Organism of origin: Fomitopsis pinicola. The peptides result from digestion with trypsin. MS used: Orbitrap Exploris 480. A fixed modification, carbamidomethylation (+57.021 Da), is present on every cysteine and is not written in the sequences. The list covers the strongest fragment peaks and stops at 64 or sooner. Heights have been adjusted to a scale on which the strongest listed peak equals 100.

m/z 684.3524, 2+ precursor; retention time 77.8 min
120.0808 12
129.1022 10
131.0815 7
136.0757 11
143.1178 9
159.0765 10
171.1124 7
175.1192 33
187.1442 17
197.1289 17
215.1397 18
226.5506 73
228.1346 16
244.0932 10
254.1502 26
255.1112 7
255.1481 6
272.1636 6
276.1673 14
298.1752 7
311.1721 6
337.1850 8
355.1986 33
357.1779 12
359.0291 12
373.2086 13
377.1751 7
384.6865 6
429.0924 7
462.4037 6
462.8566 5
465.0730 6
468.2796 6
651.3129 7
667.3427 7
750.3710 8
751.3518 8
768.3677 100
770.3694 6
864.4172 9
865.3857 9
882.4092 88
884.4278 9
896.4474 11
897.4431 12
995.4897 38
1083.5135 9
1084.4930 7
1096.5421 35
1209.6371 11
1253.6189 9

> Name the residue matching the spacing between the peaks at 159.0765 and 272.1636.
The distance between the peaks is 113.0871, which fits the residue mass of leucine or isoleucine (L/I), 113.0841.

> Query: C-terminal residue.
It is arginine (R).

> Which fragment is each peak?
- 175.1192: y1
- 377.1751: y3
- 768.3677: y6
- 384.6865: y6++
- 882.4092: y7
- 995.4897: y8
- 1096.5421: y9
- 1209.6371: y10
- 159.0765: b2
- 272.1636: b3
- 373.2086: b4
- 865.3857: y7-NH3
- 254.1502: b3-H2O
- 355.1986: b4-H2O
- 468.2796: b5-H2O
- 131.0815: a2
- 187.1442: TL-CO internal
- 197.1289: TL-H2O internal
- 215.1397: TL internal
- 228.1346: IN internal
- 120.0808: immonium F

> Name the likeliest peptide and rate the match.
GTLTINPFFSDR (very high, 99%)

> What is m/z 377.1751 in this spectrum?
At m/z 377.1751 the ion is y3, which denotes the last 3 residues (SDR), charge 1+.

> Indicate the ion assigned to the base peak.
What appears at m/z 768.3677 is y6, namely the last 6 residues (PFFSDR), charge 1+.

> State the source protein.
26S proteasome regulatory subunit RPN1 (DAEQUDRAFT_667713, A0A165R9Y8, Daedalea quercina), residues 734 to 745; it is shared, with other genes numbering 1.